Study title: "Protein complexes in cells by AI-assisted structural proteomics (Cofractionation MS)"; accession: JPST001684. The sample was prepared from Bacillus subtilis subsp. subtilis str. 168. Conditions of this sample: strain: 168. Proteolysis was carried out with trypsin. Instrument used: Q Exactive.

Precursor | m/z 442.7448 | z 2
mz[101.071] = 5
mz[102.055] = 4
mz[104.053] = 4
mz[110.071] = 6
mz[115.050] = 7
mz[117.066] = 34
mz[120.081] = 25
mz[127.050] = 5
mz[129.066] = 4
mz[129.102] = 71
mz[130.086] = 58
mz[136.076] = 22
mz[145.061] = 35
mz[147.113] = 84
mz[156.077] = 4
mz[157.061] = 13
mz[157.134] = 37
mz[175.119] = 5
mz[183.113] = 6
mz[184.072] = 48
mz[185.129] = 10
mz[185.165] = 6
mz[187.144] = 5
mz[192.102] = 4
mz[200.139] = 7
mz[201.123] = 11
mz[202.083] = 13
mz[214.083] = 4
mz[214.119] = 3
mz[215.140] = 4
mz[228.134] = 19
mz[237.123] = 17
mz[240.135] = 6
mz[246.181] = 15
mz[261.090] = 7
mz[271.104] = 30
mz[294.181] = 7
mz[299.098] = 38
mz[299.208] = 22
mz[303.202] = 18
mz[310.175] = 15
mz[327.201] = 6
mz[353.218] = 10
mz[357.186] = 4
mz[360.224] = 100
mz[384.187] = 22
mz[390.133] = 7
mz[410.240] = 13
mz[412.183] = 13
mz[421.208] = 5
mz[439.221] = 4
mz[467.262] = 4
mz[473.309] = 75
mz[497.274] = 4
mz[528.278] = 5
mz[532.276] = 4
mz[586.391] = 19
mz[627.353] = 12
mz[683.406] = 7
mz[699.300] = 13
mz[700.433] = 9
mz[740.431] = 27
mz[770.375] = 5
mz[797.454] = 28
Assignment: SGGN[Ammonia-loss]LLGGVK
Confidence in the match: likely
Labelled peaks: 147.113 -> y1 +K, 246.181 -> y2 +V, 303.202 -> y3 +G, 360.224 -> y4 +G, 473.309 -> y5 +L, 586.391 -> y6 +L, 683.406 -> y7 +N[Ammonia-loss], 740.431 -> y8 +G, 797.454 -> y9 +G, 145.061 -> b2 +SG, 202.083 -> b3 +G, 299.098 -> b4 +N[Ammonia-loss], 412.183 -> b5 +L, 129.102 -> y1-H2O, 130.086 -> y1-NH3, 127.050 -> b2-H2O, 184.072 -> b3-H2O, 117.066 -> a2, 271.104 -> a4, 384.187 -> a5, 115.050 -> GG internal, 214.119 -> GGV internal, 228.134 -> LGG internal, 327.201 -> LGGV internal